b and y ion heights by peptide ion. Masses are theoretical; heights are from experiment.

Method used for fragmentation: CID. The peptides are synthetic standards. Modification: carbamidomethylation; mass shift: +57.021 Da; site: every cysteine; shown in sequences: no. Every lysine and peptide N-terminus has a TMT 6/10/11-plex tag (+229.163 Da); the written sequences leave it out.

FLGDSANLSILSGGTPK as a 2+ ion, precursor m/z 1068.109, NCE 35
-----
1) 376.276 | 100 <y1>
2) 377.239 | 140 <b1>
3) 473.328 | 840 <y2>
4) 490.323 | 120 <b2>
5) 547.344 | 70 <b3>
6) 574.376 | 50 <y3>
7) 631.398 | 80 <y4>
8) 662.371 | 1000 <b4>
9) 688.419 | 250 <y5>
10) 749.403 | 120 <b5>
11) 775.451 | 430 <y6>
12) 820.440 | 120 <b6>
13) 888.535 | 480 <y7>
14) 934.483 | 300 <b7>
15) 1001.619 | 170 <y8>
16) 1047.567 | 350 <b8>
17) 1088.651 | 270 <y9>
18) 1134.599 | 220 <b9>
19) 1201.735 | 130 <y10>
20) 1247.683 | 220 <b10>
21) 1315.778 | 130 <y11>
22) 1360.767 | 320 <b11>
23) 1386.815 | 60 <y12>
24) 1447.799 | 120 <b12>
25) 1473.847 | 550 <y13>
26) 1504.821 | 30 <b13>
27) 1561.842 | 60 <b14>
28) 1588.874 | 30 <y14>
29) 1645.896 | 150 <y15>
30) 1662.890 | 260 <b15>
31) 1758.980 | 60 <y16>
32) 1759.943 | 50 <b16>
-----

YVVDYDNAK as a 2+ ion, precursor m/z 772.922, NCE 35
-----
1) 376.276 | 270 <y1>
2) 393.234 | 380 <b1>
3) 447.313 | 100 <y2>
4) 477.740 | 20 <y6^2+>
5) 492.302 | 340 <b2>
6) 561.356 | 900 <y3>
7) 591.370 | 260 <b3>
8) 676.383 | 140 <y4>
9) 706.397 | 1000 <b4>
10) 839.446 | 950 <y5>
11) 869.461 | 80 <b5>
12) 954.473 | 310 <y6>
13) 984.488 | 740 <b6>
14) 1053.541 | 360 <y7>
15) 1098.531 | 70 <b7>
16) 1152.610 | 300 <y8>
17) 1169.568 | 100 <b8>
-----

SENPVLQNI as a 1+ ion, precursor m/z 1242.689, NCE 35
-----
1) 446.245 | 120 <b2>
2) 487.287 | 10 <y4>
3) 560.288 | 350 <b3>
4) 657.341 | 200 <b4>
5) 683.409 | 100 <y6>
6) 756.409 | 680 <b5>
7) 797.452 | 30 <y7>
8) 869.493 | 830 <b6>
9) 997.552 | 1000 <b7>
10) 1111.594 | 650 <b8>
-----

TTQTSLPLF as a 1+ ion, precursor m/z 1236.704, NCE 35
-----
1) 432.266 | 56 <b2>
2) 560.324 | 148 <b3>
3) 661.372 | 148 <b4>
4) 748.404 | 556 <b5>
5) 805.445 | 56 <y7>
6) 861.488 | 1000 <b6>
7) 958.541 | 37 <b7>
8) 1071.625 | 148 <b8>
-----

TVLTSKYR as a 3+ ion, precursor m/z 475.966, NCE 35
-----
1) 175.119 | 190 <y1>
2) 331.218 | 80 <b1>
3) 338.182 | 30 <y2>
4) 348.224 | 50 <y3^2+>
5) 391.740 | 70 <y4^2+>
6) 430.286 | 270 <b2>
7) 442.264 | 70 <y5^2+>
8) 498.806 | 70 <y6^2+>
9) 543.370 | 240 <b3>
10) 544.858 | 720 <b6^2+>
11) 548.340 | 240 <y7^2+>
12) 626.389 | 1000 <b7^2+>
13) 644.418 | 70 <b4>
14) 731.450 | 20 <b5>
15) 782.472 | 20 <y4>
16) 883.520 | 20 <y5>
17) 996.604 | 10 <y6>
18) 1095.672 | 20 <y7>
-----

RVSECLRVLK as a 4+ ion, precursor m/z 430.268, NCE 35
-----
1) 188.642 | 16 <y1^2+>
2) 193.639 | 82 <b1^2+>
3) 243.174 | 33 <b2^2+>
4) 245.184 | 16 <y2^2+>
5) 286.690 | 33 <b3^2+>
6) 339.886 | 16 <y6^3+>
7) 351.211 | 197 <b4^2+>
8) 372.768 | 115 <y4^2+>
9) 376.276 | 771 <y1>
10) 377.548 | 1000 <b7^3+>
11) 382.900 | 33 <y7^3+>
12) 386.271 | 82 <b1>
13) 410.571 | 197 <b8^3+>
14) 411.911 | 98 <y8^3+>
15) 448.266 | 197 <b9^3+>
16) 487.768 | 312 <b6^2+>
17) 489.360 | 492 <y2>
18) 509.326 | 967 <y6^2+>
19) 565.819 | 49 <b7^2+>
20) 572.372 | 33 <b3>
21) 573.847 | 328 <y7^2+>
22) 588.428 | 295 <y3>
23) 615.353 | 16 <b8^2+>
24) 617.363 | 246 <y8^2+>
25) 666.897 | 131 <y9^2+>
26) 671.895 | 49 <b9^2+>
27) 701.414 | 33 <b4>
-----

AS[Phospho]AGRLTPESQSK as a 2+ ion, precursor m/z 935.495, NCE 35
-----
1) 301.207 | 20 <b1>
2) 376.276 | 110 <y1>
3) 463.308 | 100 <y2>
4) 468.206 | 60 <b2>
5) 503.274 | 10 <y7^2+>
6) 539.243 | 20 <b3>
7) 559.816 | 10 <y8^2+>
8) 591.366 | 40 <y3>
9) 596.264 | 30 <b4>
10) 637.867 | 10 <y9^2+>
11) 666.378 | 10 <y10^2+>
12) 678.398 | 390 <y4>
13) 701.896 | 70 <y11^2+>
14) 704.345 | 30 <b11^2+>
15) 747.861 | 50 <b12^2+>
16) 752.365 | 70 <b5>
17) 785.395 | 130 <y12^2+>
18) 807.441 | 190 <y5>
19) 865.449 | 120 <b6>
20) 904.494 | 1000 <y6>
21) 966.497 | 50 <b7>
22) 1005.541 | 140 <y7>
23) 1063.550 | 10 <b8>
24) 1118.625 | 230 <y8>
25) 1192.593 | 230 <b9>
26) 1274.727 | 30 <y9>
27) 1331.748 | 50 <y10>
28) 1402.785 | 170 <y11>
29) 1407.683 | 20 <b11>
30) 1494.715 | 40 <b12>
31) 1569.784 | 30 <y12>
-----

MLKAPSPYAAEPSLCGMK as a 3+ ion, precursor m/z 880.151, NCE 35
-----
1) 361.211 | 20 <b1>
2) 376.276 | 130 <y1>
3) 416.280 | 30 <b3^2+>
4) 451.799 | 40 <b4^2+>
5) 462.746 | 100 <y6^2+>
6) 474.295 | 30 <b2>
7) 500.325 | 10 <b5^2+>
8) 507.316 | 30 <y2>
9) 511.272 | 90 <y7^2+>
10) 543.841 | 80 <b6^2+>
11) 564.338 | 100 <y3>
12) 575.794 | 10 <y8^2+>
13) 592.367 | 10 <b7^2+>
14) 611.312 | 10 <y9^2+>
15) 646.831 | 20 <y10^2+>
16) 673.899 | 160 <b8^2+>
17) 709.418 | 260 <b9^2+>
18) 724.368 | 140 <y4>
19) 728.362 | 10 <y11^2+>
20) 744.936 | 300 <b10^2+>
21) 776.889 | 40 <y12^2+>
22) 809.457 | 1000 <b11^2+>
23) 820.405 | 30 <y13^2+>
24) 831.553 | 80 <b3>
25) 837.452 | 130 <y5>
26) 857.984 | 180 <b12^2+>
27) 901.500 | 50 <b13^2+>
28) 902.590 | 70 <b4>
29) 904.450 | 20 <y15^2+>
30) 924.484 | 60 <y6>
31) 958.042 | 40 <b14^2+>
32) 999.643 | 10 <b5>
33) 1021.537 | 570 <y7>
34) 1038.057 | 20 <b15^2+>
35) 1066.568 | 20 <b16^2+>
36) 1083.079 | 30 <y16^2+>
37) 1086.675 | 60 <b6>
38) 1132.088 | 70 <b17^2+>
39) 1139.621 | 60 <y17^2+>
40) 1150.580 | 70 <y8>
41) 1221.617 | 60 <y9>
42) 1292.654 | 30 <y10>
43) 1346.791 | 10 <b8>
44) 1417.828 | 20 <b9>
45) 1488.865 | 10 <b10>
46) 1552.770 | 10 <y12>
47) 1617.907 | 60 <b11>
48) 1736.855 | 10 <y14>
-----